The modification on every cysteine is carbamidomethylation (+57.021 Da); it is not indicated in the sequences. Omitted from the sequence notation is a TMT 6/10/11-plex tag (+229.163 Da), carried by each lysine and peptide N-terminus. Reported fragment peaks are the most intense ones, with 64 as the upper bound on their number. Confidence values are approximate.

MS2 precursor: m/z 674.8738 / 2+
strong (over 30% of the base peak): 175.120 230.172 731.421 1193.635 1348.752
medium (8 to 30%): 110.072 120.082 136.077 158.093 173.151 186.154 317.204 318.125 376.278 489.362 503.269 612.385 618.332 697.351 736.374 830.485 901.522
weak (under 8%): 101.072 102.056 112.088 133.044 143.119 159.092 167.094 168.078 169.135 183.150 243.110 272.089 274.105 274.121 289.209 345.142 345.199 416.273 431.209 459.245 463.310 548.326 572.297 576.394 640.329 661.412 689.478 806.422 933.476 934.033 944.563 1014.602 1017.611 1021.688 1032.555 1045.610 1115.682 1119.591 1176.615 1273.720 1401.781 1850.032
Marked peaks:
y1 175.12
y8 933.48
y9 1032.56
b1 317.20
b2 416.27
b4 618.33
b5 731.42
b6 830.49
b7 901.52
b8 1014.60
y1-NH3 158.09
y2-NH3 318.13
y3-NH3 431.21
a1 289.21
parent 1348.75
immonium R-NH3 112.09
immonium C(cam) 133.04
cleaved tag 230.17
Candidates, best first:
1) SVSDIVALCR: 99%
Mods: only the fixed ones; Explained intensity: 50%; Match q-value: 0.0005

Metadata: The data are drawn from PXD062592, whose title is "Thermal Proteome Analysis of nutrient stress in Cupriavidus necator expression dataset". The sample was sourced from Cupriavidus necator H16. Experimental condition: strain: H16; material: cells. Digested with trypsin. Note that the instrument was Q Exactive. Where isotope peaks gave a fragment's charge, it was converted to its singly charged m/z.